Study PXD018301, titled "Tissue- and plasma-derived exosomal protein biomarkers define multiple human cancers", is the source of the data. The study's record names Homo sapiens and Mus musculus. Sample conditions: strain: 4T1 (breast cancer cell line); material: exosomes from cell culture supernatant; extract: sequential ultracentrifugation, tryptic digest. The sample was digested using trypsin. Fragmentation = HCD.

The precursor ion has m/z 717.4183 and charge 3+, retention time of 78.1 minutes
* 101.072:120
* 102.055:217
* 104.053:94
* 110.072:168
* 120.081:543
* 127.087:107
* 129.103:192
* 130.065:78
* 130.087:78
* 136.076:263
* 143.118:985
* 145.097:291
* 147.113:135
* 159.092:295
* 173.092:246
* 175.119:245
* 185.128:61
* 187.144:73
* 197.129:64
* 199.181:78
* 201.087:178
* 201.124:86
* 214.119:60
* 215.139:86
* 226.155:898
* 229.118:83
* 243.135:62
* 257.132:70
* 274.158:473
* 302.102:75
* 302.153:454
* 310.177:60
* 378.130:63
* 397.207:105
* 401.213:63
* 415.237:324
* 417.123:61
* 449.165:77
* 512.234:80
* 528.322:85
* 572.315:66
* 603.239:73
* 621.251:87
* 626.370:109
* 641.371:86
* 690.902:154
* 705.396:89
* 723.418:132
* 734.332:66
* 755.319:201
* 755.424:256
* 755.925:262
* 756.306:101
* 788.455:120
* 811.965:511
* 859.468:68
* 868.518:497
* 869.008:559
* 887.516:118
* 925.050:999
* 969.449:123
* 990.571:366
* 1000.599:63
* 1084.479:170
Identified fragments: y1 +R (175.119), y3 +PE (401.213), y11 2+ (641.371), y12 2+ +V (690.902), y13 2+ +E (755.424), y14 2+ +L (811.965), y16 2+ +LL (925.050), y17 2+ +M (990.571), b2 +(+57.02)-LM (302.153), b3 +L (415.237), b4 +L (528.322), a1 (143.118), a2 (274.158), internal IS (201.124), internal LE-CO (215.139), internal PK (226.155), internal EV (229.118), internal LE (243.135), imm. E (102.055), imm. M (104.053), y13 2+ iso1 (755.925)
Ranked matches:
  (+57.02)-LMLLLEVISGERLPKPER (likely, 70%)
Neutral mass: 2149.233 Da